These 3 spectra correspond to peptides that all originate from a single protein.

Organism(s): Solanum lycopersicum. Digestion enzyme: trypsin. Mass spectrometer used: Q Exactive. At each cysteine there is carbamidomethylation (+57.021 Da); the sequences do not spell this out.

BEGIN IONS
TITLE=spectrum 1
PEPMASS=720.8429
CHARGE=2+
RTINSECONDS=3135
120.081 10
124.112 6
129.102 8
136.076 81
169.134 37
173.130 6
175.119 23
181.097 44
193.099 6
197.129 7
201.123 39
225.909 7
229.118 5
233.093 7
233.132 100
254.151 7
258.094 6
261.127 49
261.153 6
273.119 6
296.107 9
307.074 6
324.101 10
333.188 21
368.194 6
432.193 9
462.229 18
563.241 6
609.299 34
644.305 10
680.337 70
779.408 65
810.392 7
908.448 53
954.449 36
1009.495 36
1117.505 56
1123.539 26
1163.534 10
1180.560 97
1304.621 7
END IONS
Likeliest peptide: M[Oxidation]LGNTEVAFESAR (confidence 99%)
Fragment assignments: imm F = 120.081; y1 = 175.119; b2-CH4SO = 197.129; int EV-CO = 201.123; int EV = 229.118; a2 = 233.132; b3-CH4SO = 254.151; b2 = 261.127; int GNT = 273.119; y3 = 333.188; b4-CH4SO = 368.194; b4 = 432.193; y4 = 462.229; y5 = 609.299; y6 = 680.337; y7 = 779.408; y8 = 908.448; y9 = 1009.495; y10 = 1123.539; y11-NH3 = 1163.534; y11 = 1180.560

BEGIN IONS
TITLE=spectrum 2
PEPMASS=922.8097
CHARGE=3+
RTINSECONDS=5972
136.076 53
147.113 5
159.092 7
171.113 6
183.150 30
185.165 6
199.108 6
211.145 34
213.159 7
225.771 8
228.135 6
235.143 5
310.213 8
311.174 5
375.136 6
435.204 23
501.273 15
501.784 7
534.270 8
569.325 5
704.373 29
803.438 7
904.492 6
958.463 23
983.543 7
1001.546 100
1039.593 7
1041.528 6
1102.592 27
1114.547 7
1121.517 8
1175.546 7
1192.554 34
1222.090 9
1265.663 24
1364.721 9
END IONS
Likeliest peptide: VLMENIEEYAPIVYTPTVGLVCQK (confidence 99%)
Fragment assignments: imm Y = 136.076; y1 = 147.113; int GL = 171.113; int PI-CO = 183.150; a2 = 185.165; int TP = 199.108; int PI = 211.145; b2 = 213.159; int NI = 228.135; int PIV = 310.213; int MEN = 375.136; y3 = 435.204; y9²⁺ = 501.273; y4 = 534.270; y6 = 704.373; y7 = 803.438; y8 = 904.492; b8 = 958.463; y9-H2O = 983.543; y9 = 1001.546; y10 = 1102.592; b9 = 1121.517; b10 = 1192.554; y11 = 1265.663; y12 = 1364.721

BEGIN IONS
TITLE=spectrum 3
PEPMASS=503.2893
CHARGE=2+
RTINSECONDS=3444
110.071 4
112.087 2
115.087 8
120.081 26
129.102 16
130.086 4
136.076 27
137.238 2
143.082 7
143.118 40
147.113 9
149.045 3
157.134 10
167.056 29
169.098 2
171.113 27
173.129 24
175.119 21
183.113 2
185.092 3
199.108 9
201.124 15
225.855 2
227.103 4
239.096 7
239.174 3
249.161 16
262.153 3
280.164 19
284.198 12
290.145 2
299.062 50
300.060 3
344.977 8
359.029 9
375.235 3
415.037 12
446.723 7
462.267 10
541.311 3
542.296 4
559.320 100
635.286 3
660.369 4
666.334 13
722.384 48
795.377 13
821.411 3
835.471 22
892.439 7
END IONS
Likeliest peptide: GIIYPSISR (confidence 99%)
Fragment assignments: imm R-NH3 = 112.087; imm Y = 136.076; a2 = 143.118; b2 = 171.113; int SI-CO = 173.129; y1 = 175.119; int SI-H2O = 183.113; int PS = 185.092; int SI = 201.124; y2 = 262.153; y5²⁺ = 280.164; b3 = 284.198; y3 = 375.235; y4 = 462.267; y5-H2O = 541.311; y5-NH3 = 542.296; y5 = 559.320; y6 = 722.384; y7 = 835.471

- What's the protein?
  Malic enzyme (LOC101246159, A0A3Q7HIS1).

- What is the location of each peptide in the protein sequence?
  VLMENIEEYAPIVYTPTVGLVCQK (133-156), MLGNTEVAFESAR (366-378), GIIYPSISR (556-564).

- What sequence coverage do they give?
  46 of 626 residues, which is 7%.